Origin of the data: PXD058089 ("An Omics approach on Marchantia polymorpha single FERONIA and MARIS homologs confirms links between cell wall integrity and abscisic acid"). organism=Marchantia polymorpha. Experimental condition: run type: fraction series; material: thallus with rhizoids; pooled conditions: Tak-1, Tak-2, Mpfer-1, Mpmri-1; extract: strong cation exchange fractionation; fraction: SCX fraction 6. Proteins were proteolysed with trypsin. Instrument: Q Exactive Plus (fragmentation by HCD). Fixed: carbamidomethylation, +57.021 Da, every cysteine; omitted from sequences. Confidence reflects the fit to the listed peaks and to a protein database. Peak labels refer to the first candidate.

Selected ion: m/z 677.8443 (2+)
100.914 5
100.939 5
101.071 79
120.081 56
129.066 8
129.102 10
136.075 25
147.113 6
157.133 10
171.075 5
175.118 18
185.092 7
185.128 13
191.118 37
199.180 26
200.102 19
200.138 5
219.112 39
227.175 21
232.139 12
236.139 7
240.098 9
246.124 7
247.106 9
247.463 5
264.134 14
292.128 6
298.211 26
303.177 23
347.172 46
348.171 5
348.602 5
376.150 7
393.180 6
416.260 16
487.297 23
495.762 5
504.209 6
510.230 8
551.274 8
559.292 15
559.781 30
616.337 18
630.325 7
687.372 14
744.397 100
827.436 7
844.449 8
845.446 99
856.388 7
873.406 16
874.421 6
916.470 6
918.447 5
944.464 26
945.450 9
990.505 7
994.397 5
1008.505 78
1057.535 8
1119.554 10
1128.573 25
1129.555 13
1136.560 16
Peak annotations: 175.118 -> y1 | 232.139 -> y2 | 303.177 -> y3 | 416.260 -> y4 | 487.297 -> y5 | 616.337 -> y6 | 687.372 -> y7 | 744.397 -> y8 | 845.446 -> y9 | 1008.505 -> y10 | 1136.560 -> y11 | 219.112 -> b2 | 347.172 -> b3 | 510.230 -> b4 | 827.436 -> y9-H2O | 990.505 -> y10-H2O | 495.762 -> y10-H2O++ | 1119.554 -> y11-NH3 | 559.781 -> y11-H2O++ | 191.118 -> a2 | 129.066 -> GA internal | 157.133 -> AI-CO internal | 185.128 -> AI internal | 200.102 -> AQ internal | 264.134 -> QY-CO internal | 292.128 -> QY internal | 101.071 -> imm(Q) | 120.081 -> imm(F) | 136.075 -> imm(Y)
First choice: FAQYTGAQ(deam)AIAGR
Est. probability: 0.99
Competing matches: n/a
Mods: deamidation on Q8; Error: +4.7 ppm; Cleavages seen: 11 of 12; Source protein: Small ribosomal subunit protein uS2 (AXG93_4751s1100, A0A176VH07); Position in protein: 85-97; Protein's organism: Marchantia polymorpha; Precursor neutral mass: 1353.674 Da